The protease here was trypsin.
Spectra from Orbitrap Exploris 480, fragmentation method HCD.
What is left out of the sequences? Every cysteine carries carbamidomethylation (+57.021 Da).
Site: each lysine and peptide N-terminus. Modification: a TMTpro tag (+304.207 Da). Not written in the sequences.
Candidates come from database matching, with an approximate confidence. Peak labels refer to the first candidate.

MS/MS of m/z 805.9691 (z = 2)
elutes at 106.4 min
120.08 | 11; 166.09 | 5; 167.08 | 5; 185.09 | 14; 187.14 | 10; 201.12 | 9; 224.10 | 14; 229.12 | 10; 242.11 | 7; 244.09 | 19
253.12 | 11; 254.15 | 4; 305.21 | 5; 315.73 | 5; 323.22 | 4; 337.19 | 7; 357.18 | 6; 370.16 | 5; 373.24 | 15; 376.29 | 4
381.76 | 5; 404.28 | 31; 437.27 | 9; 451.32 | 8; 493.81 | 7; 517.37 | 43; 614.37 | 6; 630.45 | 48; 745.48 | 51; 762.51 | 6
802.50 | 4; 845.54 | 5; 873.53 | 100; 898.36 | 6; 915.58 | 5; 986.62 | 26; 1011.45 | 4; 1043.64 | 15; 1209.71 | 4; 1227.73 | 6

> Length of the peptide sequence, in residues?
It contains 12 residues.

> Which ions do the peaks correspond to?
- 120.08: imm(F)
- 166.09: y1
- 201.12: IS internal
- 229.12: LD internal
- 244.09: DQ internal
- 253.12: y2
- 305.21: cleaved tag
- 357.18: LDQ internal
- 376.29: a1
- 404.28: b1
- 517.37: b2
- 630.45: b3
- 745.48: b4
- 845.54: a5
- 873.53: b5
- 986.62: b6
- 1043.64: b7
- 1227.73: b9-H2O

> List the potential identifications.
1. VLLDQLGTTISF (prob. 0.99)

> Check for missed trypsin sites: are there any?
Count: 0.

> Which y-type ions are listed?
y1 and y2.

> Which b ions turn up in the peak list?
b1, b2, b3, b4, b5, b6 and b7.